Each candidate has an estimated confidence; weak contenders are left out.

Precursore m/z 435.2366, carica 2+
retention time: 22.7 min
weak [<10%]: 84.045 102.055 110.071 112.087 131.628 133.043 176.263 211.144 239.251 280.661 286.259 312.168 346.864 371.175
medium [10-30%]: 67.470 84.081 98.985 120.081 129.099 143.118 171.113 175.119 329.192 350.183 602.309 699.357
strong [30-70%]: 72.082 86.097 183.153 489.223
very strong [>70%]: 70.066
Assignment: VAPLC[Carbamidomethyl]PGR (prob. 0.99)
Share of listed intensity explained: 67% | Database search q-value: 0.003 | Precursor neutral mass: 868.459 Da | Specificity: one end was not made by the enzyme
Matched peaks:
70.066: immonium P
72.082: immonium V
86.097: immonium L/I
489.223: y4
602.309: y5
143.118: a2
699.357: y6
350.183: y6++
329.192: y3
175.119: y1
171.113: b2
211.144: int. PL
112.087: immonium R-NH3
133.043: immonium C(cam)
371.175: int. PLC[Carbamidomethyl]
312.168: y3-NH3

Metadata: Biological source: Rattus rattus. Digestion was done with trypsin. The instrument in this experiment was Q Exactive HF.